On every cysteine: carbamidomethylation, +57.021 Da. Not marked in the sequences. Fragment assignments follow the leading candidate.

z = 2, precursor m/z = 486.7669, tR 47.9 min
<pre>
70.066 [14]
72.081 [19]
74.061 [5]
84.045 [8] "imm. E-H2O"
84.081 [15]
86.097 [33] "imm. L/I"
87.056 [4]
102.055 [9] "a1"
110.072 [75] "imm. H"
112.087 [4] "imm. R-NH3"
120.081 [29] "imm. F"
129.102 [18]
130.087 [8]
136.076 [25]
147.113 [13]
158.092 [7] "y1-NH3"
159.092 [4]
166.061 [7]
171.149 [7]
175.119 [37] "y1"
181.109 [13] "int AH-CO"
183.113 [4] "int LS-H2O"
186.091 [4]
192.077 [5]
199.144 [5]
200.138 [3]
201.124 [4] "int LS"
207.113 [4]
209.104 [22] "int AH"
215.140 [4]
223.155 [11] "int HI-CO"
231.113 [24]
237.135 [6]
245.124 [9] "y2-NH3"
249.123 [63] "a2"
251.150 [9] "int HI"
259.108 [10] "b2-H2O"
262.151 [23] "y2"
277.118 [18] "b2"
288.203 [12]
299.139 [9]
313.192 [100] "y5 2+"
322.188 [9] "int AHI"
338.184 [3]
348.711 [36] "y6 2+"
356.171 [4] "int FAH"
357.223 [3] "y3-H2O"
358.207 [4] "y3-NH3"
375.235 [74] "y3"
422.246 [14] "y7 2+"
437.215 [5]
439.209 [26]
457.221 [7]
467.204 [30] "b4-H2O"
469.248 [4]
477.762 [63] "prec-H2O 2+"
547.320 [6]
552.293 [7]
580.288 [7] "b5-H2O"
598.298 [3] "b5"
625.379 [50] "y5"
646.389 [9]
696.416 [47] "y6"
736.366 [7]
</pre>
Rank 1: EFAHILSR
Chance of being right: 99%
Formula: C44H69N13O12
Mass error: +0.4 ppm
Share of listed intensity explained: 74%
Observed mass: 971.519 Da

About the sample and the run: Biological source: Segatella baroniae B14. Recorded for this sample: strain: B14; material: cells; medium: M2-B. Digestion of the proteins employed trypsin. Instrument: Q Exactive HF; fragmentation: HCD.